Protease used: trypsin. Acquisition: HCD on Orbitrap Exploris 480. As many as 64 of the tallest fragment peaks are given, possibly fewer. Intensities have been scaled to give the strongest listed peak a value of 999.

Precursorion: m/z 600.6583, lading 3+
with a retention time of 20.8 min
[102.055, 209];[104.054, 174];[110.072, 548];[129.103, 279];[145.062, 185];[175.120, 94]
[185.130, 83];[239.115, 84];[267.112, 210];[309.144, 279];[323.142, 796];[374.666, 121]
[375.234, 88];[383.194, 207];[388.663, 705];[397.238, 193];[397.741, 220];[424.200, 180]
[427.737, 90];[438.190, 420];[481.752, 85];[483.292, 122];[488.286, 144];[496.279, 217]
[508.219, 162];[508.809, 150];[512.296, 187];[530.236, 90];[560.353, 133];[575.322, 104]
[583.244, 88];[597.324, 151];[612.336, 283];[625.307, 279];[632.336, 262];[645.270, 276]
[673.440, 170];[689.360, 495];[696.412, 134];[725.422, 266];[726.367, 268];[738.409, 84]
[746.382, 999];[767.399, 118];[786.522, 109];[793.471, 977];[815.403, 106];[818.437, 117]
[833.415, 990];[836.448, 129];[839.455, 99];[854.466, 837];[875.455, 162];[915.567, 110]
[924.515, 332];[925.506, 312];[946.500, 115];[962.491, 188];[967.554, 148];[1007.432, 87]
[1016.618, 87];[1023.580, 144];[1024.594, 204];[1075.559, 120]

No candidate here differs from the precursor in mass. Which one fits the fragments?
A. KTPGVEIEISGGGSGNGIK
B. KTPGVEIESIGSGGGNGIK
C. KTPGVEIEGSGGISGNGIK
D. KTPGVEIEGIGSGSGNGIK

A (KTPGVEIEISGGGSGNGIK). b and y ions matched: 13 for A, 11 for B, 10 for C and 11 for D.

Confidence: 99%
Peak identities: imm. E 102.055, y(1)-H2O 129.103, int PGVE 383.194, b(8)++ 427.737, b(5) 483.292, y(5) 488.286, int PGVEI 496.279, y(6) 575.322, b(6) 612.336, y(7) 632.336, y(8) 689.360, b(7) 725.422, y(9) 746.382, y(10)-H2O 815.403, y(10) 833.415, b(8) 854.466, y(11) 946.500, b(9) 967.554
Probable co-eluting peptide: HEGPSHMVMPAIHLSR (3+, m/z 600.30): y(1) 175.120, b(2) 267.112, b(5) 508.219, y(4) 512.296, y(7) 793.471, y(8) 924.515, y(9) 1023.580